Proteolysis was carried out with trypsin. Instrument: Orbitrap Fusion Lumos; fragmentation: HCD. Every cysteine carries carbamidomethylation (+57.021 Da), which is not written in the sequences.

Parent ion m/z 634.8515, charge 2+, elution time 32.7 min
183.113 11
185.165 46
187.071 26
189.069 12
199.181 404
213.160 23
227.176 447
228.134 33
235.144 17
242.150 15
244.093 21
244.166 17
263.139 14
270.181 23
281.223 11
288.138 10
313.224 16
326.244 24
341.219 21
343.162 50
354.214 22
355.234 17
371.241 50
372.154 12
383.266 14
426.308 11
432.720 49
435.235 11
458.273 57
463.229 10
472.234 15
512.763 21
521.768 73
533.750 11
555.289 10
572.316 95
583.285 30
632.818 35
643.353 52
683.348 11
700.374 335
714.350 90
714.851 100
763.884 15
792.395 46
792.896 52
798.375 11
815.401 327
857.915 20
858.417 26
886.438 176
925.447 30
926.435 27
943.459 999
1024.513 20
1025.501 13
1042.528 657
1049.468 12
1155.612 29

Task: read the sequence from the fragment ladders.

The 2+ precursor ion, m/z 634.8515, has neutral mass 1267.688 Da.

y series read C-terminus first; origin at water plus a proton (19.018):
y 371.241: +352.223 = a stretch that the mass alone does not identify
y 458.273: +87.032 = S
y 572.316: +114.043 = N
y 643.353: +71.037 = A
y 700.374: +57.021 = G
y 815.401: +115.027 = D
y 886.438: +71.037 = A
y 943.459: +57.021 = G
y 1042.528: +99.069 = V
y 1155.612: +113.084 = L/I
Last y ion to whole peptide (MH+): 113.08 = L/I

The b series is read from the N-terminus and starts from a proton (1.007):
b2 227.176: +226.169 = perhaps L/I + L/I
b3 326.244: +99.068 = V
b4 383.266: +57.022 = G

Sequence with mass gaps: LLVGADGANS[352.223 Da]. Leu and Ile weigh the same, so both are written L.

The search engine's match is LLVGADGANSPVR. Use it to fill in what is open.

352.223 = PVR (calculated 352.222)
The peptide's calculated mass is 1267.688 Da.

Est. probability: 0.99
Matched peaks: internal-LV-CO (185.165), internal-AD (187.071), a2 (199.181), internal-LV (213.160), b2 (227.176), internal-VGA (228.134), internal-GAD (244.093), internal-LVG (270.181), b3 (326.244), internal-LVGA (341.219), internal-VGAD (343.162), y3-NH3 (354.214), y3 (371.241), b4 (383.266), y4 (458.273), y10-H2O^2+ (463.229), y10^2+ (472.234), y11-H2O^2+ (512.763), y11^2+ (521.768), y5-NH3 (555.289), y5 (572.316), y6 (643.353), y7-NH3 (683.348), y7 (700.374), y8-NH3 (798.375), y8 (815.401), y9 (886.438), y10-H2O (925.447), y10-NH3 (926.435), y10 (943.459), y11-H2O (1024.513), y11-NH3 (1025.501), y11 (1042.528), y12 (1155.612)